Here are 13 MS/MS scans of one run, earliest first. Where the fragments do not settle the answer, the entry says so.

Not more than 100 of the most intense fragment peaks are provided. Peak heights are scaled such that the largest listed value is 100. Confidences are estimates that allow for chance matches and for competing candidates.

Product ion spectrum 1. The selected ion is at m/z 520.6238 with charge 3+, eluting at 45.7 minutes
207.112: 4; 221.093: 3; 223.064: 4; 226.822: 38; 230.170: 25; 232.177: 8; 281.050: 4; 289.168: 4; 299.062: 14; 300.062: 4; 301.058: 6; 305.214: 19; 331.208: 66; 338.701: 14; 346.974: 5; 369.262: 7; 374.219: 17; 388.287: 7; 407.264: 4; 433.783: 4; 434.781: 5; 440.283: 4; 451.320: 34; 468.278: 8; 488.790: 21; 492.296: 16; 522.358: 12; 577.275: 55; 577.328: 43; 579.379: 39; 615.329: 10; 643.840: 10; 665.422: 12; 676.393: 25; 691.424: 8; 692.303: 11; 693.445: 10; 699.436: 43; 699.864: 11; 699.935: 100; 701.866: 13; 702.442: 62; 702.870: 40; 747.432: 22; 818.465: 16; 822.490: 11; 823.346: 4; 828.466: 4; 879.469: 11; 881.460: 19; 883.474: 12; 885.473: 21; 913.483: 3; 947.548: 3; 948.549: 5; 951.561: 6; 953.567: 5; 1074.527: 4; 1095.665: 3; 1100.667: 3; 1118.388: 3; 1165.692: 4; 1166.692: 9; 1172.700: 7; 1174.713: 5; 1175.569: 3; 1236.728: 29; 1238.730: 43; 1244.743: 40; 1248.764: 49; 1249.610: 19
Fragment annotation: 331.208 -> y3 | 577.275 -> y5 | 692.303 -> y6 | 823.346 -> y7 | 369.262 -> b1++ | 434.781 -> b2++ | 492.296 -> b3++ | 615.329 -> b5++ | 643.840 -> b6++ | 305.214 -> tag ion
Shortlist:
#1 (+304.21)-K(+304.21)MN(+0.98)MDGVR (fairly confident, 95%)
Bond coverage: 5 of 7
Order not fixed by the main ion series: M4-D5, V7-R8

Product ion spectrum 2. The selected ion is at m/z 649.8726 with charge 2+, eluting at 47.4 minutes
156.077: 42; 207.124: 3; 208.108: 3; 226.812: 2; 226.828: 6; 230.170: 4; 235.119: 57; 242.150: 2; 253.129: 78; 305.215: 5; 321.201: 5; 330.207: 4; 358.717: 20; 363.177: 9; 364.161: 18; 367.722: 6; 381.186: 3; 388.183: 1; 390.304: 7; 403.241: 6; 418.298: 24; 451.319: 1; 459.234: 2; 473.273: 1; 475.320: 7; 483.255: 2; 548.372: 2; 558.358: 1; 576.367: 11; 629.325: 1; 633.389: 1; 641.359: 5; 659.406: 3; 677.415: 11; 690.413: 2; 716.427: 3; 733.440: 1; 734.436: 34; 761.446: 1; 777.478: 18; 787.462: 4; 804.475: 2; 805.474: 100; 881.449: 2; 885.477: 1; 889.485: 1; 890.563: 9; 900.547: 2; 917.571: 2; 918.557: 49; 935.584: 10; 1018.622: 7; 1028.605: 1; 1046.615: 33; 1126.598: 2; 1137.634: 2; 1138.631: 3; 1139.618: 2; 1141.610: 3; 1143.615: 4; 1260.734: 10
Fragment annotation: 156.077 -> y1 | 253.129 -> y2 | 381.186 -> y3 | 881.449 -> y9 | 418.298 -> b1 | 475.320 -> b2 | 576.367 -> b3 | 677.415 -> b4 | 734.436 -> b5 | 805.474 -> b6 | 918.557 -> b7 | 1046.615 -> b8 | 235.119 -> y2-H2O | 363.177 -> y3-H2O | 364.161 -> y3-NH3 | 558.358 -> b3-H2O | 659.406 -> b4-H2O | 716.427 -> b5-H2O | 787.462 -> b6-H2O | 900.547 -> b7-H2O | 1028.605 -> b8-H2O | 390.304 -> a1 | 548.372 -> a3 | 777.478 -> a6 | 890.563 -> a7 | 1018.622 -> a8 | 641.359 -> prec-NH3++ | 242.150 -> internal-IQ | 305.215 -> tag ion
Shortlist:
#1 (+304.21)-IGTTGAIQPH (confident, 99%)
Bond coverage: 9 of 9
Cleavage: one end was not made by the enzyme
Order not fixed by the main ion series: none

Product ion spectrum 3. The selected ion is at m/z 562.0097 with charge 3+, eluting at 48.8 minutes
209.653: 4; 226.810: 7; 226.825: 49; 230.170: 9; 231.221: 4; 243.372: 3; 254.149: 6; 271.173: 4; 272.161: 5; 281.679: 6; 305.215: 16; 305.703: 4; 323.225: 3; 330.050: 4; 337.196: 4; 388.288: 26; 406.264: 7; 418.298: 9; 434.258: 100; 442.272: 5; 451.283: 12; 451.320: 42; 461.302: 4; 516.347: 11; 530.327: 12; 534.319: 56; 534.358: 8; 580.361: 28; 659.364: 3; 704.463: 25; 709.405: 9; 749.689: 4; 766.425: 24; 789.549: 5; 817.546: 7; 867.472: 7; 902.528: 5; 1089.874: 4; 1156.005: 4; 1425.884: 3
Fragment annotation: 451.320 -> y1 | 580.361 -> y2 | 709.405 -> y3 | 766.425 -> y4 | 867.472 -> y5 | 534.358 -> b2 | 704.463 -> b4 | 817.546 -> b5 | 281.679 -> y2-H2O++ | 516.347 -> b2-H2O | 451.283 -> b6-NH3++ | 789.549 -> a5 | 254.149 -> internal-TLG-H2O | 272.161 -> internal-TLG | 305.215 -> tag ion
Shortlist:
#1 K(+304.21)TLGLTGEEK(+304.21) (leaning, 80%)
#2 (+304.21)-KTLGLTGEEK(+304.21) (doubtful, 15%)

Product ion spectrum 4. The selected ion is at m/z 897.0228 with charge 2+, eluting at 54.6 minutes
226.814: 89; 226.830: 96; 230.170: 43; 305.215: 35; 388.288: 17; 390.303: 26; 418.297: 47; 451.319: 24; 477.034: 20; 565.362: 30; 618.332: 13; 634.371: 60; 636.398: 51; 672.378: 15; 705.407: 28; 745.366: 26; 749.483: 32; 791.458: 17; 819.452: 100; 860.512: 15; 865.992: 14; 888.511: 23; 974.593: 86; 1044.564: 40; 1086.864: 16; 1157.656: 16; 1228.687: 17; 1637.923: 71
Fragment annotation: 451.319 -> y1 | 565.362 -> y2 | 636.398 -> y3 | 749.483 -> y4 | 974.593 -> y6 | 418.297 -> b1 | 634.371 -> b3 | 705.407 -> b4 | 819.452 -> b5 | 1044.564 -> b7 | 1157.656 -> b8 | 1228.687 -> b9 | 860.512 -> y5-NH3 | 390.303 -> a1 | 791.458 -> a5 | 888.511 -> prec-NH3++ | 305.215 -> tag ion
Shortlist:
#1 (+304.21)-ITDANPQIANK(+304.21) (confident, 99%)
Bond coverage: 8 of 10
Organism: Bdellovibrio bacteriovorus
Cleavage: one end was not made by the enzyme
Order not fixed by the main ion series: T2-D3, P6-Q7

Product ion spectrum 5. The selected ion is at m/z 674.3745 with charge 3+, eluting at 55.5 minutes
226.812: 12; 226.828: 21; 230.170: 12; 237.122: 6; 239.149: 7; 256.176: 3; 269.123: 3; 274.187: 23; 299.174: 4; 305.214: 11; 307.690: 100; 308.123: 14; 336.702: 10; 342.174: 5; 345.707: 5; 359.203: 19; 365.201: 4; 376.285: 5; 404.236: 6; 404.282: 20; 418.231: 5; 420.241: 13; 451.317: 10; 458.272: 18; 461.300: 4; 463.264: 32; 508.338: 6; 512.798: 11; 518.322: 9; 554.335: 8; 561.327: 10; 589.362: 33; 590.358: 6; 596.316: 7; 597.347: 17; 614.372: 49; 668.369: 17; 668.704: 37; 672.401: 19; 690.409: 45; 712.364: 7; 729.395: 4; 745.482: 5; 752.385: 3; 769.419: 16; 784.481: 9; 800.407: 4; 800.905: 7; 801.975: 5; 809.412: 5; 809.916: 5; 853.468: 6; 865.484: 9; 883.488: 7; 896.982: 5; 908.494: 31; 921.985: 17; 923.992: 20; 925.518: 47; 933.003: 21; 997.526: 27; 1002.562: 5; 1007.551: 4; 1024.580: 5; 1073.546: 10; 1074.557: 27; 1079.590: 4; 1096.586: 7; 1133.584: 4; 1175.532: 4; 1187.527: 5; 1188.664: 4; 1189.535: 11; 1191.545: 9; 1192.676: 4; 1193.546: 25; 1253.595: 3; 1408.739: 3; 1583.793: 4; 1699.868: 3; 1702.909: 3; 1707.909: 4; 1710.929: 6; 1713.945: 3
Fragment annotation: nothing assigned
Shortlist: no peptide assigned

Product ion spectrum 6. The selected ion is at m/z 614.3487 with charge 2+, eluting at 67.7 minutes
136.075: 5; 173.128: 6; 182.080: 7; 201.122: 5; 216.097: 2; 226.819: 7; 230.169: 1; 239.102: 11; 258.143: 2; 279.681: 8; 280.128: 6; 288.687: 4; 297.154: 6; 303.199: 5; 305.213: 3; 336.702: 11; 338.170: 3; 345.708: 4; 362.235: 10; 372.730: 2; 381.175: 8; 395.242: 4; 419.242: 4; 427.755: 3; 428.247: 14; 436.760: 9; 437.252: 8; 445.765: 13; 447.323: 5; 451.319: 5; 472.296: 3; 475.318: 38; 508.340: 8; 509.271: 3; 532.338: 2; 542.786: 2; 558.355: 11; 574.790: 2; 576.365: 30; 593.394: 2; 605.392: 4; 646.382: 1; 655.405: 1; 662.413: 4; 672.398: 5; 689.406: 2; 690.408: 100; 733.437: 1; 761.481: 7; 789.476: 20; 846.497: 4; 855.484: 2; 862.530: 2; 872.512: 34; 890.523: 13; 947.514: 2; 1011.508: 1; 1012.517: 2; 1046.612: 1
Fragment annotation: 182.080 -> y1 | 239.102 -> y2 | 338.170 -> y3 | 362.235 -> b1 | 475.318 -> b2 | 576.365 -> b3 | 690.408 -> b4 | 789.476 -> b5 | 890.523 -> b6 | 1046.612 -> b8 | 558.355 -> b3-H2O | 672.398 -> b4-H2O | 872.512 -> b6-H2O | 447.323 -> a2 | 662.413 -> a4 | 761.481 -> a5 | 862.530 -> a6 | 173.128 -> internal-VT-CO | 201.122 -> internal-VT | 216.097 -> internal-TN | 258.143 -> internal-TVG | 428.247 -> internal-LTNV | 136.075 -> immonium Y | 305.213 -> tag ion
Shortlist:
#1 (+304.21)-GLTNVTVGY (confident, 99%)
Bond coverage: 8 of 8
Organism: Bdellovibrio bacteriovorus
Cleavage: one end was not made by the enzyme
Order not fixed by the main ion series: none

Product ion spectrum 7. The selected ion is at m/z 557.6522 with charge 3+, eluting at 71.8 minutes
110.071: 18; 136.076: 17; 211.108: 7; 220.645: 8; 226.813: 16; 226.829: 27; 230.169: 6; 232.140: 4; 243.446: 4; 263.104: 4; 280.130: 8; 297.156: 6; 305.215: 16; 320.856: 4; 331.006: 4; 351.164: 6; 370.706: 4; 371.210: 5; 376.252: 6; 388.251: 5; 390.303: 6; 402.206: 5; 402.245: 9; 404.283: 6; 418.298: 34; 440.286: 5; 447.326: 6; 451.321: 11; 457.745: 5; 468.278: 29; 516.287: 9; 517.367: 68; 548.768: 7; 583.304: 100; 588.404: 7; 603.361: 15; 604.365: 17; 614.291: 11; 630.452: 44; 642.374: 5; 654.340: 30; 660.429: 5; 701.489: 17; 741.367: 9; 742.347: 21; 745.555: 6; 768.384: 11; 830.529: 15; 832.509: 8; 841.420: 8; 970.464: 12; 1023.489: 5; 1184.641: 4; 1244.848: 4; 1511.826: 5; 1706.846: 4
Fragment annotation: 232.140 -> y2 | 402.245 -> y4 | 516.287 -> y5 | 742.347 -> y7 | 841.420 -> y8 | 970.464 -> y9 | 418.298 -> b1 | 517.367 -> b2 | 630.452 -> b3 | 701.489 -> b4 | 830.529 -> b5 | 614.291 -> y6-NH3 | 1023.489 -> y10-H2O | 390.303 -> a1 | 305.215 -> tag ion
Shortlist:
#1 (+304.21)-IVLAEVQ(-17.03)DNGIGR (tentative, 55%)
#2 (+304.21)-IVLAEVQDN(-17.03)GIGR (doubtful, 5%)

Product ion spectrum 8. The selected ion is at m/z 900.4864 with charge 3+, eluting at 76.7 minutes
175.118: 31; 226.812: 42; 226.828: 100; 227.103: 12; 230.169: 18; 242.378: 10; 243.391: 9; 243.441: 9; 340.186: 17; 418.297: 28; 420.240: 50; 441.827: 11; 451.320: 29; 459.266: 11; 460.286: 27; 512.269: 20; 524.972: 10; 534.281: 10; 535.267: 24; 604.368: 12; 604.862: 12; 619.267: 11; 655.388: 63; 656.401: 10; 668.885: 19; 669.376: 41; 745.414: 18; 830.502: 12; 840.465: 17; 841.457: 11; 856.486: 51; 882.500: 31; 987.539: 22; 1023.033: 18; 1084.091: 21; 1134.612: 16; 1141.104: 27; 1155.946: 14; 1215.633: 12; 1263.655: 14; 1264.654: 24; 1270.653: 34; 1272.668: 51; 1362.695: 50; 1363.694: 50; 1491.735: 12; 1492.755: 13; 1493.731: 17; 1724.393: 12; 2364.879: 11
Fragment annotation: 175.118 -> y1 | 459.266 -> y4 | 655.388 -> y6 | 840.465 -> y8 | 987.539 -> y9 | 1134.612 -> y10 | 1362.695 -> y12 | 1491.735 -> y13 | 420.240 -> b1 | 535.267 -> b2 | 604.862 -> b5++ | 669.376 -> b6++ | 1023.033 -> b12++ | 1363.694 -> y12 isotope
Shortlist:
#1 (+304.21)-N(+0.98)DQLK(+304.21)EPMFFGQPVNVAR (confident, 98%)
Bond coverage: 10 of 17
Order not fixed by the main ion series: Q3-K5, P7-M8, G11-Q12, P13-V14, N15-A17

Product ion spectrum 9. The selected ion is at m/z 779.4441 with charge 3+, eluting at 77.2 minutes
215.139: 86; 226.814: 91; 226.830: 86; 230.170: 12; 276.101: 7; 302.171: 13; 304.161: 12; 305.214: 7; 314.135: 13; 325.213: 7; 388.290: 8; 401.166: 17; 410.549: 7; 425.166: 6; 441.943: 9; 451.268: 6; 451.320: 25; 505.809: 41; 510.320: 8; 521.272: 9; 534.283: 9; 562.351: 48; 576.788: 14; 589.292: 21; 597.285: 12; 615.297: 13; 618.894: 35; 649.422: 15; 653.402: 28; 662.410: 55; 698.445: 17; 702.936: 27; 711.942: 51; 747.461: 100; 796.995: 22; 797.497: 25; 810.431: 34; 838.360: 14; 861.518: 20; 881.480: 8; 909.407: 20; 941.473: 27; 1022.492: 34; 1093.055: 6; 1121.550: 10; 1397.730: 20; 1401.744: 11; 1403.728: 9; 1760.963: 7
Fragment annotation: 215.139 -> y2 | 302.171 -> y3 | 615.297 -> y6 | 505.809 -> b4++ | 562.351 -> b5++ | 618.894 -> b6++ | 662.410 -> b7++ | 711.942 -> b8++ | 747.461 -> b9++ | 796.995 -> b10++ | 861.518 -> b11++ | 597.285 -> y6-H2O | 653.402 -> b7-H2O++ | 702.936 -> b8-H2O++ | 314.135 -> internal-PTD | 401.166 -> internal-PTDS | 305.214 -> tag ion | 797.497 -> b10++ isotope
Shortlist:
#1 (+304.21)-GK(+304.21)TDLISVAVEPTDSPV (confident, 99%)
Bond coverage: 10 of 16
Cleavage: one end was not made by the enzyme
Order not fixed by the main ion series: G1-D4, P12-D14, P16-V17

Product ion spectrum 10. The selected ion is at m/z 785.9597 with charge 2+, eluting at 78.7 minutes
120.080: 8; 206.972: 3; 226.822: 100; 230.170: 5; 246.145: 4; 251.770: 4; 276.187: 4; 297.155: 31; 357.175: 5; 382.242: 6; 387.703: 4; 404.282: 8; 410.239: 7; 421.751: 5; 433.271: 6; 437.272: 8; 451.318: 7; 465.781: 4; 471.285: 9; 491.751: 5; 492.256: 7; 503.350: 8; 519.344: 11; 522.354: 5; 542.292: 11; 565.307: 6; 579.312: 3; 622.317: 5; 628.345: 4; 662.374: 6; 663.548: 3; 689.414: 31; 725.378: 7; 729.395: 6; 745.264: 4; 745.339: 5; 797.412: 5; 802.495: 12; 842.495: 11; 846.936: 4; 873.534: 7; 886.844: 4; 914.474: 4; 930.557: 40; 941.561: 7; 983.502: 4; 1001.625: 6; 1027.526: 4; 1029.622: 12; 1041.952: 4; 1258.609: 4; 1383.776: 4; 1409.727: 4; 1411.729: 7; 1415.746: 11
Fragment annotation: 246.145 -> y2 | 542.292 -> y5 | 404.282 -> b1 | 503.350 -> b2 | 689.414 -> b4 | 802.495 -> b5 | 873.534 -> b6 | 930.557 -> b7 | 1029.622 -> b8 | 357.175 -> y3-NH3 | 1001.625 -> a8 | 297.155 -> internal-PAQ | 410.239 -> internal-PAQI
Shortlist:
#1 (+304.21)-VVADIAGVPAQIN (confident, 99%)
Bond coverage: 8 of 12
Cleavage: one end was not made by the enzyme
Order not fixed by the main ion series: A3-D4, P9-Q11, I12-N13

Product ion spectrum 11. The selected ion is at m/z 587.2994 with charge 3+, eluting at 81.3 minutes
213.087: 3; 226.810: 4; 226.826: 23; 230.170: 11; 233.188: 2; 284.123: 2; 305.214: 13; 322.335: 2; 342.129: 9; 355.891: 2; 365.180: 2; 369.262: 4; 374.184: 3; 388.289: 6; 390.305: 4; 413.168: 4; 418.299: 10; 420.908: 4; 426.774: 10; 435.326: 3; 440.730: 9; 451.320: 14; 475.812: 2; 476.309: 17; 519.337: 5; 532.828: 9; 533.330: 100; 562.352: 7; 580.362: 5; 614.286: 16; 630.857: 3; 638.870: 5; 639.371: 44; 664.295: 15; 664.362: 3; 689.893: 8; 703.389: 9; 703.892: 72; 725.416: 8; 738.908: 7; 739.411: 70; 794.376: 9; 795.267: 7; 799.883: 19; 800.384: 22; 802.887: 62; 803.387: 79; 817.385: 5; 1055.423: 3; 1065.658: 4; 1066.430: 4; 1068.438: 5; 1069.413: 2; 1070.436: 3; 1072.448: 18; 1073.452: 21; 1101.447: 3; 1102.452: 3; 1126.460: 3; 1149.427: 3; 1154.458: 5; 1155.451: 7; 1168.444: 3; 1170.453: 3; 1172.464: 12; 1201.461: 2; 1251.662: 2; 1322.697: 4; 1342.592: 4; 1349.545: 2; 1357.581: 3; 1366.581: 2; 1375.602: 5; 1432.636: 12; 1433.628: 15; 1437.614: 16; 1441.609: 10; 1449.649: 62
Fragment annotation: 451.320 -> y1 | 440.730 -> y4++ | 614.286 -> y7++ | 1342.592 -> y8 | 418.299 -> b1 | 533.330 -> b2 | 664.362 -> b3 | 390.305 -> a1 | 305.214 -> tag ion
Shortlist:
#1 (+304.21)-IDMSEFMEK(+304.21) plus a sodium ion in place of a proton (+21.982 Da), site not determined (fairly confident, 90%)

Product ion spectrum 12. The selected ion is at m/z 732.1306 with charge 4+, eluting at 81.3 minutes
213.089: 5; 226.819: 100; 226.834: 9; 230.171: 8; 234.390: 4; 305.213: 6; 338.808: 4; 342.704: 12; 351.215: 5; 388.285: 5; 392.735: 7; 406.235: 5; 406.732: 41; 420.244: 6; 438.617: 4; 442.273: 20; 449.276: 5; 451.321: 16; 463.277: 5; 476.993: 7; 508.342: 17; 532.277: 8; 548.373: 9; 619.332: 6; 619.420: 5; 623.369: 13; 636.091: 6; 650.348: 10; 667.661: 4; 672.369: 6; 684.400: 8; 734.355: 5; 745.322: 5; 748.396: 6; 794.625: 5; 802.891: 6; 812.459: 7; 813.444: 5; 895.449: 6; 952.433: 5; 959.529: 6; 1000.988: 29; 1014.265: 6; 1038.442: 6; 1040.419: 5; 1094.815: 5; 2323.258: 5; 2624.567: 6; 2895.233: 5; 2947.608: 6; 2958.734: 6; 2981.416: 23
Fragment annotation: 451.321 -> y1 | 508.342 -> y2 | 623.369 -> y3 | 734.355 -> y10++ | 802.891 -> y11++ | 1000.988 -> y15++ | 667.661 -> y15+++ | 442.273 -> b1 | 684.400 -> b3 | 342.704 -> b3++ | 812.459 -> b4 | 406.732 -> b4++ | 463.277 -> b5++ | 305.213 -> tag ion
Shortlist:
#1 (+304.21)-HLEQLPDLAHNVETFTMDGK(+304.21), carrying a sodium ion in place of a proton (+21.982 Da) at an undetermined site (tentative, 40%)

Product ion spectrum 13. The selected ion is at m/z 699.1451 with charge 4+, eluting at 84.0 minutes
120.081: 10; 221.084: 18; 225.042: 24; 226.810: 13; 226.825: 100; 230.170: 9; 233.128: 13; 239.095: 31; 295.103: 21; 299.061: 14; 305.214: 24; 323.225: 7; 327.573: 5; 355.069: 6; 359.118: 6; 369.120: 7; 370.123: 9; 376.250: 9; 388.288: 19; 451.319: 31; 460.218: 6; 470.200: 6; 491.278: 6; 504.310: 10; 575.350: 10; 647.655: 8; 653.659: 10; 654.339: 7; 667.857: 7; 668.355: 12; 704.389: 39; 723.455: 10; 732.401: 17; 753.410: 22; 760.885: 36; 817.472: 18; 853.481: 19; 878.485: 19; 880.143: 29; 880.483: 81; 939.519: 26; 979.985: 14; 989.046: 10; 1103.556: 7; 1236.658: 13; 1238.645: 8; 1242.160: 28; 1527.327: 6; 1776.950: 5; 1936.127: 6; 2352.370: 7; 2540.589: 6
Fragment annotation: 451.319 -> y1 | 723.455 -> y7++ | 939.519 -> y11++ | 989.046 -> y12++ | 376.250 -> b1 | 504.310 -> b3 | 575.350 -> b4 | 704.389 -> b5 | 817.472 -> b6 | 305.214 -> tag ion
Shortlist:
#1 (+304.21)-AAGAELVGMEDLADQIK(+304.21)K(+304.21) and a sodium ion in place of a proton (+21.982 Da), position not fixed by the fragments (tentative, 40%)

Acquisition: Protein digestion was performed with trypsin. Recorded on Orbitrap Fusion Lumos.